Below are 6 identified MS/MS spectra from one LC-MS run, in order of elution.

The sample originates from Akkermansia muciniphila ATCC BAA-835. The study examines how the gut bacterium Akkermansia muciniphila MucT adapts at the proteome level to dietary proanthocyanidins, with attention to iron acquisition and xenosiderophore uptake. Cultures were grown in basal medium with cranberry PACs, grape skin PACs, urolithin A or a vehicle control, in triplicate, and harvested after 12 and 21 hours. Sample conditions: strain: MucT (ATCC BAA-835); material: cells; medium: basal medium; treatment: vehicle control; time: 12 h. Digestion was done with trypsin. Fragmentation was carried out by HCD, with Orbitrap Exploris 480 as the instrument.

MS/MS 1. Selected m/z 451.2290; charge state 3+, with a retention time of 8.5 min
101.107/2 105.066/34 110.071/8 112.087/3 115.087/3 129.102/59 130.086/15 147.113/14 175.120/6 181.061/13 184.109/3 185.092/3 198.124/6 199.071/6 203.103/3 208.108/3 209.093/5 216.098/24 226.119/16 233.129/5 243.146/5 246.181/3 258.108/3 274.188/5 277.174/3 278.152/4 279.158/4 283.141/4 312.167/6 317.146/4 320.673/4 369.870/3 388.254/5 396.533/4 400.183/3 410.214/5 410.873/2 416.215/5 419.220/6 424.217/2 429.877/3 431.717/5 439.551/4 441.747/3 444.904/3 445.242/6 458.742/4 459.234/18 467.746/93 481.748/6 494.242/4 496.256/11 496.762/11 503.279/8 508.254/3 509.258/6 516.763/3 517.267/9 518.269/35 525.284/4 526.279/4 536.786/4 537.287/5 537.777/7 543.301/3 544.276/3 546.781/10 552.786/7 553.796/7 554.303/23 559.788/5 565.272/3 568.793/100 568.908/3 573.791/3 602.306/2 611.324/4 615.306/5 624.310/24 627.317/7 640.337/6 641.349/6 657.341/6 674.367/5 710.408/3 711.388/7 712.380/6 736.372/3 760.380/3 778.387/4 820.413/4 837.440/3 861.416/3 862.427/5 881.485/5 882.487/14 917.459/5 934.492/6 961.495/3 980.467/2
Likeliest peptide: SQTTPYNATGRR
ID confidence: 0.99
Modified residues: none
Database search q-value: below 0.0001
Protein's organism: Akkermansia muciniphila
Observed mass: 1350.665 Da
Peaks accounted for:
* 568.793 = y(10)^2+
* 467.746 = y(8)^2+
* 518.269 = y(9)^2+
* 216.098 = b(2)
* 624.310 = y(11)-17^2+
* 459.234 = y(8)-17^2+
* 419.220 = y(7)^2+
* 175.120 = y(1)
* 199.071 = b(2)-17
* 934.492 = y(8)
* 657.341 = y(6)-17
* 917.459 = y(8)-17
* 559.788 = y(10)-18^2+
* 410.214 = y(7)-18^2+
* 674.367 = y(6)
* 820.413 = y(7)-17
* 458.742 = y(8)-18^2+
* 317.146 = b(3)
* 203.103 = int(TT)
* 543.301 = y(5)-17
* 112.087 = R-17 immonium
* 185.092 = int(TT-18)
* 400.183 = b(4)-18
* 837.440 = y(7)
Likely co-fragmented peptide: KNPQGLAHDAAVK, charge 3, m/z 450.25; its peaks: y(1) 147.113, b(2) 243.146, y(2) 246.181, y(4) 388.254, y(5) 503.279, y(6) 640.337, y(9) 881.485

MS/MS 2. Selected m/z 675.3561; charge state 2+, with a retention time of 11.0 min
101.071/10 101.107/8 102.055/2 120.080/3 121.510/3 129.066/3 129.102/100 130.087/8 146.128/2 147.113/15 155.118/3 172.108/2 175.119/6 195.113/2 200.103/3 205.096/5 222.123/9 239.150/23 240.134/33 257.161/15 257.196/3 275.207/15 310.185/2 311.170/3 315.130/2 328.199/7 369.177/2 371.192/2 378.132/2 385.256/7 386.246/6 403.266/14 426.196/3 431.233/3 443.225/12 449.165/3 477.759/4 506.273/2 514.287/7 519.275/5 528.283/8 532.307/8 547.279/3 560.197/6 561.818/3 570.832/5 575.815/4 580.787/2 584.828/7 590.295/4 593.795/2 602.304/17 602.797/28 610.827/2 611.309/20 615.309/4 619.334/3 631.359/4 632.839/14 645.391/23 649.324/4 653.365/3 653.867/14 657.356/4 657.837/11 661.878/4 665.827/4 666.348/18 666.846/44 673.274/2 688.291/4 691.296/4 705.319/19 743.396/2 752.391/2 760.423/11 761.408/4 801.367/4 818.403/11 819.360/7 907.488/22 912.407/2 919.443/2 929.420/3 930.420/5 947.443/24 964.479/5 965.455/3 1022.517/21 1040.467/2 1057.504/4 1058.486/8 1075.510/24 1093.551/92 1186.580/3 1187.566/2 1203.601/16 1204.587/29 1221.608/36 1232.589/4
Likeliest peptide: KQADFDLEQKK
ID confidence: 0.99
Modified residues: none
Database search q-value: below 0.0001
Protein's organism: Akkermansia muciniphila
Observed mass: 1348.698 Da
Peaks accounted for:
* 129.102 = y(1)-18
* 1093.551 = y(9)
* 666.846 = prec-17^2+
* 1221.608 = y(10)
* 240.134 = b(2)-17
* 1204.587 = y(10)-17
* 602.797 = y(10)-17^2+
* 1075.510 = b(9)
* 947.443 = b(8)
* 645.391 = y(5)
* 239.150 = b(2)-18
* 907.488 = y(7)
* 1022.517 = y(8)
* 611.309 = y(10)^2+
* 705.319 = b(6)
* 666.348 = prec-18^2+
* 602.304 = b(10)^2+
* 1203.601 = b(10)
* 257.161 = b(2)
* 147.113 = y(1)
* 275.207 = y(2)
* 403.266 = y(3)
* 443.225 = b(4)
* 760.423 = y(6)
* 818.403 = b(7)
* 101.071 = Q immonium
* 130.087 = y(1)-17
* 101.107 = a(1)
* 1058.486 = b(9)-17
* 532.307 = y(4)
* 385.256 = y(3)-18
* 328.199 = b(3)
* 930.420 = b(8)-17
* 590.295 = b(5)
* 688.291 = b(6)-17
* 1057.504 = b(9)-18
* 1186.580 = b(10)-17
* 311.170 = b(3)-17
* 426.196 = b(4)-17
* 257.196 = y(2)-18
* 120.080 = F immonium
* 200.103 = int(QA)
* 449.165 = int(ADFD)
* 547.279 = y(9)^2+
* 371.192 = int(LEQ)
* 102.055 = E immonium
* 310.185 = b(3)-18
* 593.795 = b(10)-17^2+
* 315.130 = int(QAD)
* 743.396 = y(6)-17
* 378.132 = int(DFD)
* 172.108 = int(QA-28)

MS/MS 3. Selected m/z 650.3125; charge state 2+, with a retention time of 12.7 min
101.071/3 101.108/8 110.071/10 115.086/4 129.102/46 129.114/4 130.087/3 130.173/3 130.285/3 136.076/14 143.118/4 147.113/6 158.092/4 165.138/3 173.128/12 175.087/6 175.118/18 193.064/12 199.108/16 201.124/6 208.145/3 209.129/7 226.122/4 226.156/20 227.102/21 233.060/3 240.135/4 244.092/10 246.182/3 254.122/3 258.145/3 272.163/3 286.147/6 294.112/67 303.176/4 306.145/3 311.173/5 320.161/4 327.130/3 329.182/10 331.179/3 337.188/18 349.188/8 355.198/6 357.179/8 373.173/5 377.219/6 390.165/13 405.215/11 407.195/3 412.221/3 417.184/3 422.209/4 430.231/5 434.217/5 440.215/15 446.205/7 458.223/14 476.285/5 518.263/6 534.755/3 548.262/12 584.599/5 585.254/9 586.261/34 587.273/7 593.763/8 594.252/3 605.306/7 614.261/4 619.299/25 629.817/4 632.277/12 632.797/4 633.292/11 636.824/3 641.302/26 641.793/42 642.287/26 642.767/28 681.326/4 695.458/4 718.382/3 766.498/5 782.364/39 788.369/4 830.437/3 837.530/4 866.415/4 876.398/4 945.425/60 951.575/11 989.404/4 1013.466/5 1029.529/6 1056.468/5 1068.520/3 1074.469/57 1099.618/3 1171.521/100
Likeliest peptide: KPEYYANMQR
ID confidence: 0.99
Modified residues: none
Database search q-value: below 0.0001
Protein's organism: Akkermansia muciniphila
Observed mass: 1298.610 Da
Peaks accounted for:
* 1171.521 = y(9)
* 945.425 = y(7)
* 1074.469 = y(8)
* 641.793 = prec-17^2+
* 782.364 = y(6)
* 586.261 = y(9)^2+
* 641.302 = prec-18^2+
* 619.299 = y(5)
* 227.102 = int(PE)
* 226.156 = b(2)
* 175.118 = y(1)
* 337.188 = b(3)-18
* 199.108 = int(PE-28)
* 136.076 = Y immonium
* 390.165 = int(PEY)
* 548.262 = y(4)
* 101.108 = a(1)
* 209.129 = b(2)-17
* 286.147 = y(2)-17
* 355.198 = b(3)
* 518.263 = b(4)
* 434.217 = y(3)
* 1056.468 = y(8)-18
* 303.176 = y(2)
* 681.326 = b(5)
* 158.092 = y(1)-17
* 129.114 = R immonium
* 208.145 = b(2)-18
* 101.071 = Q immonium

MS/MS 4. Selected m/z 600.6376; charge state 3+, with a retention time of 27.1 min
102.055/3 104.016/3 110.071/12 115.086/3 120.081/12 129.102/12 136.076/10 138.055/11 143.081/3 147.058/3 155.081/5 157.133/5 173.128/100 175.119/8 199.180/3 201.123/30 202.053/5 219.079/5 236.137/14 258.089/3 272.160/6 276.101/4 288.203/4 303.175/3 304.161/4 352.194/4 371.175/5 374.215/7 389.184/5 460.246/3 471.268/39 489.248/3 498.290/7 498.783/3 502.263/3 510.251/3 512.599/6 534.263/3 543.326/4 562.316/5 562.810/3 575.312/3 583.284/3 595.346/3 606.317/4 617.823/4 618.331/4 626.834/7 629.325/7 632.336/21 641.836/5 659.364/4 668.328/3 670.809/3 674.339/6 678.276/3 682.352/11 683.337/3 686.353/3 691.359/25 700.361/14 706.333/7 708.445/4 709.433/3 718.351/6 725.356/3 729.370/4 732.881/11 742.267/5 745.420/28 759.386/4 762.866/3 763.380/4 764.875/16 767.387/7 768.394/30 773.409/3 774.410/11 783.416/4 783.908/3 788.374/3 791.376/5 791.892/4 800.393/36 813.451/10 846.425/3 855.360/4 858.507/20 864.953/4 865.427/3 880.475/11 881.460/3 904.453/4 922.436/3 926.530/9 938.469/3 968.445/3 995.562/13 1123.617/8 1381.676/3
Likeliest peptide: SLAM(+15.99)EEGAHLLGRTEIG
ID confidence: 0.99
Modified residues: oxidation on M4
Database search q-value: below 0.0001
Protein's organism: Akkermansia muciniphila
Observed mass: 1798.891 Da
Peaks accounted for:
* 173.128 = a(2)
* 800.393 = y(15)^2+
* 201.123 = b(2)
* 768.394 = y(15)-64^2+
* 745.420 = y(7)
* 691.359 = b(13)^2+
* 632.336 = y(6)
* 858.507 = y(8)
* 764.875 = y(14)^2+
* 995.562 = y(9)
* 110.071 = H immonium
* 732.881 = b(14)-18^2+
* 682.352 = b(13)-18^2+
* 1123.617 = y(11)
* 498.290 = y(9)^2+
* 626.834 = y(12)^2+
* 272.160 = b(3)
* 791.376 = y(15)-18^2+
* 562.316 = y(11)^2+
* 219.079 = int(AM(+15.99))
* 618.331 = y(12)-17^2+
* 791.892 = y(15)-17^2+
* 617.823 = y(12)-18^2+
* 102.055 = E immonium
* 1381.676 = b(13)
* 510.251 = y(14)^3+
* 575.312 = y(5)

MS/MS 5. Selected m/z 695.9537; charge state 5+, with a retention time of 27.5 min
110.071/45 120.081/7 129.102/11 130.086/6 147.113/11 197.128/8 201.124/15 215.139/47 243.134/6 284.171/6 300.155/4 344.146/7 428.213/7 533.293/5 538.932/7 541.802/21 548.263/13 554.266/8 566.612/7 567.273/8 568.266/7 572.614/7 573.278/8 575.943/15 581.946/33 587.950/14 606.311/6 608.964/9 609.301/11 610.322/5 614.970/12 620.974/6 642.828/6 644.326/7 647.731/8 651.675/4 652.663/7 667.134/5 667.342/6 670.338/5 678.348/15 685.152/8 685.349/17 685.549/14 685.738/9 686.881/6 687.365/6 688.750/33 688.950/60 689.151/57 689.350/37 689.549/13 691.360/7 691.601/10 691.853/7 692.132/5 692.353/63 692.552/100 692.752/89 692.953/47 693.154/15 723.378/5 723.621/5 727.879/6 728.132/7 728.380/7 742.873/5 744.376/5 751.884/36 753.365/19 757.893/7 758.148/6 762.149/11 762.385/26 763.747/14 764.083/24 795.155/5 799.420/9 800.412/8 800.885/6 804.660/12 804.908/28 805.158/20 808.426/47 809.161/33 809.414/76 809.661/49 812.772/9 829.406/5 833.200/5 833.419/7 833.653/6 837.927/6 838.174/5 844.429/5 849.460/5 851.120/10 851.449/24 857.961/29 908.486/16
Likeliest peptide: EIGMHSLRGGDVVGDHTVIFASDGERLELTHK
ID confidence: 0.90
Modified residues: none
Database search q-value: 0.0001
Protein's organism: Akkermansia muciniphila
Observed mass: 3474.732 Da
Peaks accounted for:
* 692.552 = prec-17^5+
* 692.752 = prec-17^5+ 13C
* 692.353 = prec-18^5+
* 808.426 = y(14)^2+
* 692.953 = prec-17^5+ 13C2
* 215.139 = a(2)
* 110.071 = H immonium
* 751.884 = y(13)^2+
* 857.961 = y(15)^2+
* 541.802 = y(9)^2+
* 753.365 = b(15)-18^2+
* 908.486 = y(16)^2+
* 693.154 = prec-17^5+ 13C3
* 678.348 = y(12)^2+
* 587.950 = b(17)^3+
* 147.113 = y(1)
* 129.102 = y(1)-18
* 799.420 = y(14)-18^2+
* 554.266 = b(16)^3+
* 568.266 = b(11)-18^2+
* 120.081 = F immonium
* 284.171 = y(2)
* 667.342 = b(13)-18^2+
* 243.134 = b(2)
* 620.974 = b(18)^3+
* 642.828 = y(11)^2+
* 130.086 = y(1)-17
* 533.293 = y(9)-17^2+
* 610.322 = y(5)-17
* 742.873 = y(13)-18^2+
* 651.675 = y(17)^3+
* 300.155 = b(3)

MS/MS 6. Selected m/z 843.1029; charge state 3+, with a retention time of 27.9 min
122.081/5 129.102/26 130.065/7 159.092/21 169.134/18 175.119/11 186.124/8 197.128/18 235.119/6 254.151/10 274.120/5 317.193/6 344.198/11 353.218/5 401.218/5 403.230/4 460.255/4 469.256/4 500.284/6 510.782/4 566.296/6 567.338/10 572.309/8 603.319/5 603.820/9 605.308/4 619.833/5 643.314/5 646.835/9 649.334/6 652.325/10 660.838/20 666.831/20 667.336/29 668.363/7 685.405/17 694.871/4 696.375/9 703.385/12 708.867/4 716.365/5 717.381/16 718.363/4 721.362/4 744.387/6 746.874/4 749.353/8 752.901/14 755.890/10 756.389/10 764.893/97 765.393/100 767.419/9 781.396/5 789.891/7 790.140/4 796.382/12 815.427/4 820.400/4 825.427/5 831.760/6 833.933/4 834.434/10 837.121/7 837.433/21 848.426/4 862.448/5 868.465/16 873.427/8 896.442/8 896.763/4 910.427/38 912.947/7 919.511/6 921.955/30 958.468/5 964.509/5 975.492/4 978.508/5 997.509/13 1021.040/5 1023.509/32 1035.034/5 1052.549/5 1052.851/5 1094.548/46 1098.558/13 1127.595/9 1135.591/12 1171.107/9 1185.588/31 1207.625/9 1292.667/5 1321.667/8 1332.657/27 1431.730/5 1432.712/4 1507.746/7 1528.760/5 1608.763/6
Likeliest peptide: WSGKLLPHTGENIALNETYVER
ID confidence: 0.99
Modified residues: none
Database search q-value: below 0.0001
Protein's organism: Akkermansia muciniphila
Observed mass: 2526.287 Da
Peaks accounted for:
* 1094.548 = y(9)
* 910.427 = y(7)
* 1023.509 = y(8)
* 921.955 = y(16)^2+
* 667.336 = y(5)
* 837.433 = prec-17^3+
* 159.092 = W immonium
* 660.838 = b(12)^2+
* 685.405 = b(6)
* 717.381 = b(13)^2+
* 752.901 = b(14)^2+
* 796.382 = y(6)
* 175.119 = y(1)
* 652.325 = b(12)-17^2+
* 603.820 = b(11)^2+
* 1127.595 = y(20)^2+
* 1171.107 = y(21)^2+
* 1207.625 = y(10)
* 873.427 = y(15)^2+
* 1321.667 = y(11)
* 572.309 = b(5)
* 1507.746 = y(13)
* 668.363 = b(6)-17
* 912.947 = y(16)-18^2+
* 1608.763 = y(14)
* 566.296 = y(4)
* 919.511 = b(8)
* 744.387 = b(14)-17^2+
* 649.334 = y(5)-18
* 978.508 = y(17)^2+
* 1035.034 = y(18)^2+
* 274.120 = b(2)
* 460.255 = b(8)^2+
* 510.782 = b(9)^2+
* 708.867 = b(13)-17^2+
* 1432.712 = y(12)-18
* 403.230 = y(3)